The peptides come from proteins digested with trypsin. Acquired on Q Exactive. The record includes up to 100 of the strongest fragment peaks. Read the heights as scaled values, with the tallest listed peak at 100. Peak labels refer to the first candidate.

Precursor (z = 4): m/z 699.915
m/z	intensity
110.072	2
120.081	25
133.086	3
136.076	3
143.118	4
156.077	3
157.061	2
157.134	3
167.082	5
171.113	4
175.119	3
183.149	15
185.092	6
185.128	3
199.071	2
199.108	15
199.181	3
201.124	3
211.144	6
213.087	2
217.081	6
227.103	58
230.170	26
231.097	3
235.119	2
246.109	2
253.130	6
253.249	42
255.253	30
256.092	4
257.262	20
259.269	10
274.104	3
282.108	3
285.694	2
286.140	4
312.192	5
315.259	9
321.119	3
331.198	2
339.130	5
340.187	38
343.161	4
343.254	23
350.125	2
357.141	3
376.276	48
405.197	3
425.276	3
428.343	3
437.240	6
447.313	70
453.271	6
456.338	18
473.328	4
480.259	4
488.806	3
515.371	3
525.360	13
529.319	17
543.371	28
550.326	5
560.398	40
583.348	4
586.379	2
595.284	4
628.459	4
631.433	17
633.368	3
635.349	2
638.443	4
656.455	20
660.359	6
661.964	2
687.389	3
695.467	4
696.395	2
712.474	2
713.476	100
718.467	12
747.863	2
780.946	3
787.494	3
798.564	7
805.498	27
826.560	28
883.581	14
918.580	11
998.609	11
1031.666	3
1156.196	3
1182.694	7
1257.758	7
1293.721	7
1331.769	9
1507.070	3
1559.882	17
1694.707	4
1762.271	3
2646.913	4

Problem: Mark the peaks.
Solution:
- y(1) +K(tmt), 376.276
- y(2) +A, 447.313
- y(3) +L, 560.398
- y(4) +A, 631.433
- y(5) +S, 718.467
- y(6) +S, 805.498
- y(7) +I, 918.580
- y(8) +I, 1031.666
- y(10) +PE, 1257.758
- b(1) +(tmt)-I, 343.254
- b(2) +I, 456.338
- b(3) +S, 543.371
- b(4) +L, 656.455
- b(5) +G, 713.476
- b(6) +I, 826.560
- b(7) +G, 883.581
- b(8) +D, 998.609
- y(6)-H2O, 787.494
- b(3)-H2O, 525.360
- b(4)-H2O, 638.443
- b(5)-H2O, 695.467
- b(10)-H2O, 1182.694
- a(1), 315.259
- a(2), 428.343
- a(3), 515.371
- a(4), 628.459
- a(6), 798.564
- int LG-CO, 143.118
- int AL-CO, 157.134
- int LG, 171.113
- int PI-CO, 183.149
- int AL, 185.128
- int DT-H2O, 199.071
- int EP-CO, 199.108
- int IS, 201.124
- int PI, 211.144
- int TE-H2O, 213.087
- int DT, 217.081
- int EP, 227.103
- int TE, 231.097
- int SSA, 246.109
- int GDT-H2O, 256.092
- int GDT, 274.104
- int IGD, 286.140
- int EPI, 340.187
- int GIGD, 343.161
- int EPIP, 437.240
- int IPEI, 453.271
- int PIPEI, 550.326
- whole tag, 230.170

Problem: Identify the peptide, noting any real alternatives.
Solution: (tmt)-IISLGIGDTTEPIPEIISSALAK(tmt)
Probability: 0.99
Next best: none